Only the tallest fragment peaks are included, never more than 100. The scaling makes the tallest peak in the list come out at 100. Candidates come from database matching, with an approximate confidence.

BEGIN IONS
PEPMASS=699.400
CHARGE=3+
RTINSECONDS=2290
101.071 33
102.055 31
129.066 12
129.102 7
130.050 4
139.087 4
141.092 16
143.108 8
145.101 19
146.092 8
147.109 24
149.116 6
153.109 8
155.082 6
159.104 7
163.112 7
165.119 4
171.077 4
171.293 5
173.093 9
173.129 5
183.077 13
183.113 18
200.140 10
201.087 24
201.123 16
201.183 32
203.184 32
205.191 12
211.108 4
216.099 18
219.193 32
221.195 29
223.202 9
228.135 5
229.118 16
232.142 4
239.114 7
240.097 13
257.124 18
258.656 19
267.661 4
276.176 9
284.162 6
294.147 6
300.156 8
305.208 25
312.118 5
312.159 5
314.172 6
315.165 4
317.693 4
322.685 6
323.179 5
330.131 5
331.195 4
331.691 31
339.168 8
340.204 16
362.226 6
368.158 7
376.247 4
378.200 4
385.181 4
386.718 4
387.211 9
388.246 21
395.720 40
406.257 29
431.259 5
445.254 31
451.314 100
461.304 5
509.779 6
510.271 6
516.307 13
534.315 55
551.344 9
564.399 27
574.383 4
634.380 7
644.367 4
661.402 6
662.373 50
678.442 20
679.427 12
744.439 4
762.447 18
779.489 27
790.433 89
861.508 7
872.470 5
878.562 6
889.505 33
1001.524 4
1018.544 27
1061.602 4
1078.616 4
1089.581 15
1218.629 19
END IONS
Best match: [+304.2054]-TQQQVEAEVTNIK[+304.2054] [99%]
Formula: C76[13C]14H154N24[15N]2O30
Monoisotopic mass: 2095.1735 Da
Intensity explained: 43%
Bonds covered: 12 of 12
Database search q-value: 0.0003
Residues the ladder does not order: none
Peak assignments: 451.314 y1 | 790.433 b4 | 534.315 b2 | 662.373 b3 | 101.071 imm Q | 889.505 b5 | 102.055 imm E | 406.257 b1 | 564.399 y2 | 779.489 y4 | 1018.544 b6 | 678.442 y3 | 1218.629 b8 | 1089.581 b7 | 516.307 b2-H2O | 300.156 int. VEA | 861.508 a5 | 634.380 a3 | 878.562 y5 | 312.118 int. EAE-H2O | 872.470 b5-NH3 | 330.131 int. EAE | 385.181 int. QQQ | 1061.602 y7-NH3 | 315.165 int. VTN | 644.367 b3-H2O | 1001.524 b6-NH3

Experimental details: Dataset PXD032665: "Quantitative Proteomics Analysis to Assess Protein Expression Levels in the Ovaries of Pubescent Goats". The sample analysed here came from Capra hircus. Sample details: strain: Anhui white goat; material: ovary; itraq mix: prepubertal and pubertal ovaries. The sample was digested using trypsin. Data acquired on Q Exactive HF.